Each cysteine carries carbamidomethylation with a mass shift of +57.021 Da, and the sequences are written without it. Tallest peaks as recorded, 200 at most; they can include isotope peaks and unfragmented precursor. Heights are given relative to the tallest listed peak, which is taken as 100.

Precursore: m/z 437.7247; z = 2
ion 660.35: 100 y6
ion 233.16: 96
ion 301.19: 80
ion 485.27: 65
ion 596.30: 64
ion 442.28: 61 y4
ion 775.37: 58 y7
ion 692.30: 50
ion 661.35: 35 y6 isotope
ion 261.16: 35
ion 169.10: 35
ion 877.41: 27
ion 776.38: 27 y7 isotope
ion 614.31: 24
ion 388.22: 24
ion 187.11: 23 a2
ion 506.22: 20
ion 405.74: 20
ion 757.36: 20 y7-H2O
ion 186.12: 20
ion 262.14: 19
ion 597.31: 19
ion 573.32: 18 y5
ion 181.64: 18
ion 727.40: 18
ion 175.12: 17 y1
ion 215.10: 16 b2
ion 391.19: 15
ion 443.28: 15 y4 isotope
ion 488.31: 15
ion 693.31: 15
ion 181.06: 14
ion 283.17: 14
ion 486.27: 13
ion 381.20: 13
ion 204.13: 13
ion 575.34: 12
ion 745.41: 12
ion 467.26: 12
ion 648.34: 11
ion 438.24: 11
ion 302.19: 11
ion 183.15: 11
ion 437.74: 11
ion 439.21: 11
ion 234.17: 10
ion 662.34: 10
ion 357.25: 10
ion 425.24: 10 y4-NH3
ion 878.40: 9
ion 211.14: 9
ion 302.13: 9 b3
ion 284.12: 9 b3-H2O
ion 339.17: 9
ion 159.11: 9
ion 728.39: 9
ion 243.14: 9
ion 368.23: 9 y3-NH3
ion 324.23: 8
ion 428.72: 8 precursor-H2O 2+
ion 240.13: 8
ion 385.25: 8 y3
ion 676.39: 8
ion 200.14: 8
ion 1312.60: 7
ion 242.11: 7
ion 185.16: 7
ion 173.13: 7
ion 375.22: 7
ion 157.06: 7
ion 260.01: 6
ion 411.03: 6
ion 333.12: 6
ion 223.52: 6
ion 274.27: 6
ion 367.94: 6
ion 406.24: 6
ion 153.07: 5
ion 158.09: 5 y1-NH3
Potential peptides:
- VDSMGPIR (prob. 0.99)
PTMs: none | Theoretical neutral mass: 873.4378 Da | Precursor mass error: -3.4 ppm | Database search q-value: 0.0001 | From protein: Chorismate synthase ARO2 (ARO2, P28777) | Position in protein: 184-191 | Organism: Saccharomyces cerevisiae | Order taken from the database: P6-I7

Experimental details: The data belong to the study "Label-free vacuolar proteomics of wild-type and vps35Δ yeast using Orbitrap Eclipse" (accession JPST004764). The sample was prepared from Saccharomyces cerevisiae. Experimental condition: strain: BY4741; material: isolated vacuoles; genotype: vps35 deletion; time: stationary phase. Proteins were cut into peptides with trypsin. Spectra were recorded on Orbitrap Eclipse using HCD fragmentation.